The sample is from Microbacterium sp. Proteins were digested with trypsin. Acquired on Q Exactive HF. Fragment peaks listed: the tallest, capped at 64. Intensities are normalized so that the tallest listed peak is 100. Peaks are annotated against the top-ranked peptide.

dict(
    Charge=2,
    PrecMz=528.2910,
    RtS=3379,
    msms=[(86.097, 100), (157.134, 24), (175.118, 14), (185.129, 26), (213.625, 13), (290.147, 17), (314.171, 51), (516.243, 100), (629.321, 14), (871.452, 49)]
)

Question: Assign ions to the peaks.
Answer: 86.097: L/I immonium, 157.134: a2+, 175.118: y1+, 185.129: b2+, 290.147: y2+, 314.171: b3+, 516.243: y4+, 629.321: y5+, 871.452: y7+

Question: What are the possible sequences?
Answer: IAELLPEDR
Match confidence: confident, 99%
Next best: n/a

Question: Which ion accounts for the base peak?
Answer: The peak at m/z 516.243 belongs to y4+, i.e. the last 4 residues (PEDR), charge 1+.

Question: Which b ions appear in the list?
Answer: b2 and b3.

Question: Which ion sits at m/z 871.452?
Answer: m/z 871.452 is identified as y7+, representing the last 7 residues (ELLPEDR), charge 1+.

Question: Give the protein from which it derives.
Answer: Thiamine pyrophosphate-binding protein (PWF71_05010, A0AAJ6APZ0, Microbacterium maritypicum), residues 366 to 374 (not unique: other genes encoding it, 2).